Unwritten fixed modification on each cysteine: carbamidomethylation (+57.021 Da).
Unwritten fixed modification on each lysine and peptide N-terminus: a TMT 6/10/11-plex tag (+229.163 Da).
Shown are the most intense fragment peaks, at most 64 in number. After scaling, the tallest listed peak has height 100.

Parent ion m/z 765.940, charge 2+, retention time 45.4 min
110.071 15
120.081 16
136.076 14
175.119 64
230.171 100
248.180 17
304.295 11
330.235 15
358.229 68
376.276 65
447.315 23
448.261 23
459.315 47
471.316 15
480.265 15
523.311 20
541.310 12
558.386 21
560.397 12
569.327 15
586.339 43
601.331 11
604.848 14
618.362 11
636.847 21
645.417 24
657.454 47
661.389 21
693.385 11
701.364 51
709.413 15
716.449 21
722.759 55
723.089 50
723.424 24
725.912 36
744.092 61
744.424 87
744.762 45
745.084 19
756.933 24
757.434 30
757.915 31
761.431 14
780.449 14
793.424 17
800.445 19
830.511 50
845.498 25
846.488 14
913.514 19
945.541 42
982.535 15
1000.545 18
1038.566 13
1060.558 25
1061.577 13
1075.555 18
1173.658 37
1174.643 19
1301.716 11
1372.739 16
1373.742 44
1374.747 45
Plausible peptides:
- QIDDVLSVASVR [99%]
Chemical formula: C63[13C]4H116N17[15N]O22; Calculated monoisotopic mass: 1529.8616 Da; Bonds covered: 8 of 11; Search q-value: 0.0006; Organism: Rattus norvegicus; Neutral mass: 1529.865 Da
Peak labels: 175.119 -> y1; 230.171 -> cleaved tag; 330.235 -> a1; 358.229 -> b1; 471.316 -> b2; 586.339 -> b3; 601.331 -> y6-NH3; 618.362 -> y6; 701.364 -> b4; 756.933 -> precursor-H2O 2+; 757.434 -> precursor-NH3 2+; 800.445 -> b5; 830.511 -> y8; 913.514 -> b6; 945.541 -> y9; 982.535 -> b7-H2O; 1000.545 -> b7; 1060.558 -> y10; 1173.658 -> y11

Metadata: The sample material stems from Rattus norvegicus. Sample details: material: adenohypophysis; multiplexed conditions: negative control and GnRH (gonadorelin) treated. The protein sample was treated with trypsin for digestion. Run on Q Exactive HF, fragmented with HCD.